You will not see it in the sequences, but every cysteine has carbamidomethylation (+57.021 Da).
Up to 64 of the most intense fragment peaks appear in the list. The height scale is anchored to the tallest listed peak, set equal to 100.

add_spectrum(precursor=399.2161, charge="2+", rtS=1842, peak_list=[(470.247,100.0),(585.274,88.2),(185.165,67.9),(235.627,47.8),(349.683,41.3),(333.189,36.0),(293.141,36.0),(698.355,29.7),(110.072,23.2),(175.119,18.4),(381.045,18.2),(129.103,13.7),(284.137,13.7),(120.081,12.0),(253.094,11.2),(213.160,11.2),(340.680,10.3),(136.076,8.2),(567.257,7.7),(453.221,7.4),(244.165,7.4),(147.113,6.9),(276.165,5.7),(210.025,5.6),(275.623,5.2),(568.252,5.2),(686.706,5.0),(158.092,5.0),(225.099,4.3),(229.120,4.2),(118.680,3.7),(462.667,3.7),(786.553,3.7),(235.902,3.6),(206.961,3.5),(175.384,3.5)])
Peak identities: y1 +R 175.119; y2 +T 276.165; y3 +G 333.189; y4 +H 470.247; y4²⁺ 235.627; y5 +D 585.274; y5²⁺ 293.141; y6 +L 698.355; y6²⁺ 349.683; b2 +VL 213.160; y1-NH3 158.092; y4-NH3 453.221; y5-NH3 568.252; y5-H2O²⁺ 284.137; y6-H2O²⁺ 340.680; a2 185.165; internal DH-CO 225.099; internal LD 229.120; internal DH 253.094; immonium H 110.072
Peptide call: VLDHGTR
Confidence: almost certain
Mods: none
Chemical formula: C33H56N12O11
Calculated monoisotopic mass: 796.4192 Da
Precursor mass error: -1.9 ppm
Share of listed intensity explained: 84%
Neutral mass: 796.418 Da
Order taken from the database: none

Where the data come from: Digestion was done with trypsin. The instrument was Q Exactive, and the fragmentation method was HCD.